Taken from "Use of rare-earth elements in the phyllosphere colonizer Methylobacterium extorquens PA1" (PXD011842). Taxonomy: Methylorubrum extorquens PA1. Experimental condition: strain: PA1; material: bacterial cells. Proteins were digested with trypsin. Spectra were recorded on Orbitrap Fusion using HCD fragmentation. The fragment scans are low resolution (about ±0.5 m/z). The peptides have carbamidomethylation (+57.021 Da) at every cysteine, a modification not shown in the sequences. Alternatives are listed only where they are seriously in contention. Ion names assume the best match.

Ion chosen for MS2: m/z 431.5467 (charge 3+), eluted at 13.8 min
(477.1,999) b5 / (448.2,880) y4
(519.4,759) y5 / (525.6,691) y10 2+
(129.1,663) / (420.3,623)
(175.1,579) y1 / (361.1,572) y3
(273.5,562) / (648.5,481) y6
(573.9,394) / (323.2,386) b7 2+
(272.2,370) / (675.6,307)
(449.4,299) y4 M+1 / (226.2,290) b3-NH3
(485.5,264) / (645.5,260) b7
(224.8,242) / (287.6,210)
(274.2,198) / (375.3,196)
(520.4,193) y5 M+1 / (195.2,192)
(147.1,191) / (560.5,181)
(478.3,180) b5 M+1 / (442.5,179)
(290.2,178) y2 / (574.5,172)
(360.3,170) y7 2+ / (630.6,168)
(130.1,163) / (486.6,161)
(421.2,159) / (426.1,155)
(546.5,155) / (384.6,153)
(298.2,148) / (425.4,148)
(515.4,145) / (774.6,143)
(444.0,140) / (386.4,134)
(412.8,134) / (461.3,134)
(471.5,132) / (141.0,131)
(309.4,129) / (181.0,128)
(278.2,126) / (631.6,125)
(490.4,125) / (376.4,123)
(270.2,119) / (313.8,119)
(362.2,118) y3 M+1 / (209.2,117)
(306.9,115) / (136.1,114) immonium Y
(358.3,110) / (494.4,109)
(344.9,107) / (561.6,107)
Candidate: GKGYAPAEASADR
Probability correct: 99%
PTMs: none
Formula: C54H85N17O20
Mass error: +2.0 ppm
Backbone bonds with an ion: 9 of 12
From protein: 1-deoxy-D-xylulose-5-phosphate synthase (dxs, A0A2N9ATQ0)
Precursor neutral mass: 1291.618 Da
Order not shown by the fragments: G1-G3, Y4-A5